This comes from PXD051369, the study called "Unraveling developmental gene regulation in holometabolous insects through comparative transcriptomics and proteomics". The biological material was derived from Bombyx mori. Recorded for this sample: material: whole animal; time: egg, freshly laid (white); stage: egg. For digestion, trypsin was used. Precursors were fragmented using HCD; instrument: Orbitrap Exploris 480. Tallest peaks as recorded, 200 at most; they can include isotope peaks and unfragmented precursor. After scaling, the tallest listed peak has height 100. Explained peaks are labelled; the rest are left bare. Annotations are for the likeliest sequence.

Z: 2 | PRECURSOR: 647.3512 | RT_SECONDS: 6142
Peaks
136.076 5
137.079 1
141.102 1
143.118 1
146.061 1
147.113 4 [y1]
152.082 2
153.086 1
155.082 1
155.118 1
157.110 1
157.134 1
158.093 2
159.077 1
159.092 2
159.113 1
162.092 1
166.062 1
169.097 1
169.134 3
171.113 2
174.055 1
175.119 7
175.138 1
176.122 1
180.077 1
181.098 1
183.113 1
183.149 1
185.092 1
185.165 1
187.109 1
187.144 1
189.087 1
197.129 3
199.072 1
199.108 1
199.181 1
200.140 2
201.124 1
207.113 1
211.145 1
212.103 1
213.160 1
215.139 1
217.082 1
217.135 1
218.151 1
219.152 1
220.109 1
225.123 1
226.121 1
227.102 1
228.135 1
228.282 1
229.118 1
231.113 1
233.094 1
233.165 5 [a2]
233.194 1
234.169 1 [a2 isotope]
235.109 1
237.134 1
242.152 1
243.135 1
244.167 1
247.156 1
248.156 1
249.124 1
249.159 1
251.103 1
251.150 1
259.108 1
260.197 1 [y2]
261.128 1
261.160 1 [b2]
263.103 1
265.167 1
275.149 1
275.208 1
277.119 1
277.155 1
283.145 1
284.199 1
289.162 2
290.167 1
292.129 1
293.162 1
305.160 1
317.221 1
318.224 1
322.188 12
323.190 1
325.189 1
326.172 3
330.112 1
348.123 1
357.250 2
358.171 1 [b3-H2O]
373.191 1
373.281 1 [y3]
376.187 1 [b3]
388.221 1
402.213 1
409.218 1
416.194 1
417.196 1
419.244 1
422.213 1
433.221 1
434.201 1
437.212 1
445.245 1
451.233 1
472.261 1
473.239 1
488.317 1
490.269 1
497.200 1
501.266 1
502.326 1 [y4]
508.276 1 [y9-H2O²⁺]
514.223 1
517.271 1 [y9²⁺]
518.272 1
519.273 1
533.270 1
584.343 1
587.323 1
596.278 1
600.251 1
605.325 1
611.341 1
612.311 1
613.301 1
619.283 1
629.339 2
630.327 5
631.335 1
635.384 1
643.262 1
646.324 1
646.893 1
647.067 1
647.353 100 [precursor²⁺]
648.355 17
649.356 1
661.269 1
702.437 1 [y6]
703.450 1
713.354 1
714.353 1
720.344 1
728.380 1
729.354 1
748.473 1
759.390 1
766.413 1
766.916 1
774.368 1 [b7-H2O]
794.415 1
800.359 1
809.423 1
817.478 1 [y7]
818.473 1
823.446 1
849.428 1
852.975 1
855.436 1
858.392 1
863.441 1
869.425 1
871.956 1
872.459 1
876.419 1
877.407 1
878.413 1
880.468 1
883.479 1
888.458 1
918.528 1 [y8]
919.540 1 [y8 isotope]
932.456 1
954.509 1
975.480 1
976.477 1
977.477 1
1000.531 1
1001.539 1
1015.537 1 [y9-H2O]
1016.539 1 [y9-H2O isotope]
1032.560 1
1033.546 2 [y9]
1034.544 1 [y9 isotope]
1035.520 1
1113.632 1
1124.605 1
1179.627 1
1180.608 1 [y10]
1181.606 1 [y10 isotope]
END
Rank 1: LFDTN(deam)SLELLK - 99%
Modified residues: deamidation on N5; Molecular formula: C59H96N12O20; Calculated mass: 1292.6864 Da; Explained intensity: 47%; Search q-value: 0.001; Taxon: Bombyx mori; Stretches of unproven order: S6-L7